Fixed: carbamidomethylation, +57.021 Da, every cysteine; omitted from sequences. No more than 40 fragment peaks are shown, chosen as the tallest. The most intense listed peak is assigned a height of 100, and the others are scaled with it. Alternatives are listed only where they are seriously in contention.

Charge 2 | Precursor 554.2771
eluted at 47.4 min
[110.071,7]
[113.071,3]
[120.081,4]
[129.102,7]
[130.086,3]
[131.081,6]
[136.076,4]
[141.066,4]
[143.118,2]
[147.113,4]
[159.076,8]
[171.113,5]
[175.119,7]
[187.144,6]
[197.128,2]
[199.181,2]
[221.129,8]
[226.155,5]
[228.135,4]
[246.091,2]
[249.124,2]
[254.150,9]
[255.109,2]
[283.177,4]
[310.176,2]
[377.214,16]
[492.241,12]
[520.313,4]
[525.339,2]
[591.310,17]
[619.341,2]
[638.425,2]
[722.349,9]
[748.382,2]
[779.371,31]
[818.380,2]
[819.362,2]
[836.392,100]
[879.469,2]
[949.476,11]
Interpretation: GTIGGMVDTTR (0.99)
Mods: none | Error: +0.6 ppm | Backbone bonds with an ion: 8 of 10 | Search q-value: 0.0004 | Observed mass: 1106.540 Da
Interpreted peaks: 175.119 y1 | 377.214 y3 | 492.241 y4 | 591.310 y5 | 722.349 y6 | 779.371 y7 | 836.392 y8 | 949.476 y9 | 159.076 b2 | 818.380 y8-H2O | 819.362 y8-NH3 | 141.066 b2-H2O | 254.150 b3-H2O | 131.081 a2 | 143.118 internal IG-CO | 171.113 internal IG | 228.135 internal IGG | 246.091 internal GGM

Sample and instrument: Proteolysis was carried out with trypsin. The spectra come from Orbitrap Exploris 480, and fragmentation was by HCD.